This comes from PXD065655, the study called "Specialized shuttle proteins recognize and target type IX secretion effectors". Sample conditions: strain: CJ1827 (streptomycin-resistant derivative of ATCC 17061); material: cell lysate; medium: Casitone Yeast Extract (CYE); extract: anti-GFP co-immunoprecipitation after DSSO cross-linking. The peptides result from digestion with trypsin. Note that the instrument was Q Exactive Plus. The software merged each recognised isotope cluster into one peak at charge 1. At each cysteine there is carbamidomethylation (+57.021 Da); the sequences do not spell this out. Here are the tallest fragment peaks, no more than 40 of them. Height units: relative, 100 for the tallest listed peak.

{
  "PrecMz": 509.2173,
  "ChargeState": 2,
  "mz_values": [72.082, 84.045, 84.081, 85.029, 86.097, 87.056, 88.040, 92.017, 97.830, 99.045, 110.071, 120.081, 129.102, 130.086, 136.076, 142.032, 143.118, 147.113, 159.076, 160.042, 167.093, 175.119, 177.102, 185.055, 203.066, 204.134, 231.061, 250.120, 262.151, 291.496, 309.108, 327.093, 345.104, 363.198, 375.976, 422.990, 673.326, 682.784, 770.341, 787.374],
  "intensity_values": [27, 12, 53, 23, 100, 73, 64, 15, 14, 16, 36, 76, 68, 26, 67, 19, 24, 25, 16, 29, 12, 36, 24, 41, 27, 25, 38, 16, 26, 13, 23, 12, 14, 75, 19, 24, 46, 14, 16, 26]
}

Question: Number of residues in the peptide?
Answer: Its length is 8 residues.

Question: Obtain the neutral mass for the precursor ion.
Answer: 1016.420 Da, calculated as (m/z − 1.00728) × 2.

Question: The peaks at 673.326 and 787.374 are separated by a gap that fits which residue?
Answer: The residue matching the gap of 114.048 is asparagine (N), residue mass 114.043.

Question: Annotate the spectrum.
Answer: y1 175.119; y2 262.151; y3 363.198; y5 673.326; y6 787.374; b2 231.061; b3 345.104; y6-NH3 770.341; b3-H2O 327.093; a1 88.040; a2 203.066; Imm-N 87.056; Imm-F 120.081; Imm-Y 136.076

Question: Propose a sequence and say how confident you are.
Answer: DDNYFTSR
Confidence: near certain, 99%
Next best: none found